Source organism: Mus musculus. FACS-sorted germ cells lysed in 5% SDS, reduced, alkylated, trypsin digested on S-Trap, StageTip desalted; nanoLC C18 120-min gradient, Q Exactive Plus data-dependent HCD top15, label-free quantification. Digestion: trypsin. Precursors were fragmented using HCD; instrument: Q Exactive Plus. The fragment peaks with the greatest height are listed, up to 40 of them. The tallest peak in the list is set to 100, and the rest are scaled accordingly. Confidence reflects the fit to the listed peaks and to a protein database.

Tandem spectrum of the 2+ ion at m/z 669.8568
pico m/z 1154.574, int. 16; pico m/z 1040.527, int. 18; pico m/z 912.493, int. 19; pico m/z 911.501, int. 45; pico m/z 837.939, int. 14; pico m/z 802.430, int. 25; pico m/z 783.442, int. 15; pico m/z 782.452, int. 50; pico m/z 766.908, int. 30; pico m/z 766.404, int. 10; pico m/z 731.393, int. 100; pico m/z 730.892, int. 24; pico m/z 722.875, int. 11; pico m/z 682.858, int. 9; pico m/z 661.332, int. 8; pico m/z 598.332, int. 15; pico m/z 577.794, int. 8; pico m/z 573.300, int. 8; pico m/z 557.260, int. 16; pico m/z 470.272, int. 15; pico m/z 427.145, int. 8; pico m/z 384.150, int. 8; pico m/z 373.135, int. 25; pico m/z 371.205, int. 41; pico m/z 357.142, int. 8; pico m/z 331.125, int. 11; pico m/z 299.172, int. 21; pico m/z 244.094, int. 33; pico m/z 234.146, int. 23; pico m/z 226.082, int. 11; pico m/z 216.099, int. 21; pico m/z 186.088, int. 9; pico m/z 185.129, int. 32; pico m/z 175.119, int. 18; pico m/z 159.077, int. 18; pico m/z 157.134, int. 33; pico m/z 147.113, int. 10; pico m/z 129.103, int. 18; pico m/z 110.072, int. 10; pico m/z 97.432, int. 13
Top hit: LANEEIAQVHSK - high, 99%
Modified residues: none
Elemental formula: C57H95N17O20
Calculated mass: 1337.6939 Da
Precursor error: +3.8 ppm
Share of listed intensity explained: 58%
Cleavages seen: 9 of 11
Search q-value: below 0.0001
Source protein: Transforming acidic coiled-coil-containing protein 3 (Tacc3, Q9JJ11)
Taxon: Mus musculus
Precursor neutral mass: 1337.699 Da
Residues whose order the peaks leave open: L1-A2, I6-A7
Assignments: y1 147.11; y2 234.15; y3 371.21; y4 470.27; y5 598.33; y7 782.45; y8 911.50; y9 1040.53; y10 1154.57; y10++ 577.79; b2 185.13; b3 299.17; b5 557.26; y1-H2O 129.10; a2 157.13; p-NH3++ 661.33; internal AN 186.09; internal NE-CO 216.10; internal NE-H2O 226.08; internal NE 244.09; internal NEE 373.14; immonium H 110.07